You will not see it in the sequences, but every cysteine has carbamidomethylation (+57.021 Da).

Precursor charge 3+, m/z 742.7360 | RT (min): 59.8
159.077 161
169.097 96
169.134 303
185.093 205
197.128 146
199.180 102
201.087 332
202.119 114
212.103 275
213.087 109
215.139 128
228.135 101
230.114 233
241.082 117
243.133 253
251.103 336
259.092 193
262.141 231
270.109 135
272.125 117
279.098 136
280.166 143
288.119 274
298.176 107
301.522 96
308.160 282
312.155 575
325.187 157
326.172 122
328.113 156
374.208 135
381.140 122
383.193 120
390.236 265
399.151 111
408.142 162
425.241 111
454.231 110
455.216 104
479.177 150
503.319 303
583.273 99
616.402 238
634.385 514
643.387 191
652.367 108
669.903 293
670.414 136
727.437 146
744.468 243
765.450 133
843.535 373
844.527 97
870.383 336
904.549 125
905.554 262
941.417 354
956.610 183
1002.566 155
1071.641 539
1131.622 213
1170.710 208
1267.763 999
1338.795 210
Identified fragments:
| m/z | ion |
|---|---|
| 262.141 | y2 +DK |
| 390.236 | y3 +K |
| 503.319 | y4 +L |
| 616.402 | y5 +I |
| 744.468 | y6 +Q |
| 843.535 | y7 +V |
| 956.610 | y8 +I |
| 1071.641 | y9 +D |
| 1170.710 | y10 +V |
| 1267.763 | y11 +P |
| 634.385 | y11^2+ |
| 1338.795 | y12 +A |
| 669.903 | y12^2+ |
| 230.114 | b2 +QT |
| 727.437 | y6-NH3 |
| 212.103 | b2-H2O |
| 213.087 | b2-NH3 |
| 325.187 | b3-H2O |
| 326.172 | b3-NH3 |
| 454.231 | b4-H2O |
| 455.216 | b4-NH3 |
| 583.273 | b5-H2O |
| 870.383 | b8-H2O |
| 941.417 | b9-H2O |
| 202.119 | a2 |
| 159.077 | int(SA) |
| 169.097 | int(AP) |
| 169.134 | int(PV-CO) |
| 197.128 | int(PV) |
| 201.087 | int(AE) |
| 215.139 | int(TI) |
| 228.135 | int(VQ) |
| 241.082 | int(EE-H2O) |
| 243.133 | int(IE) |
| 259.092 | int(EE) |
| 270.109 | int(ESA-H2O) |
| 272.125 | int(AEA) |
| 288.119 | int(ESA) |
| 312.155 | int(PVD) |
| 383.193 | int(APVD) |
| 425.241 | int(PVDI) |
| 652.367 | int(PVDIVQ) |
ID: QTIEESAEAPVDIVQILKDK
Posterior probability: 0.99
Modified residues: none; Elemental formula: C97H164N24O35; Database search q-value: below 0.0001; Neutral mass: 2225.186 Da; Order taken from the database: Q1-T2, I3-E8, D19-K20

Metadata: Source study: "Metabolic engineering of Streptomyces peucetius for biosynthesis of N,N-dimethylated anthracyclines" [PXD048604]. This sample is of Streptomyces peucetius subsp. caesius origin. Digestion enzyme: trypsin. Instrument used: Q Exactive HF. Fragmentation used: HCD.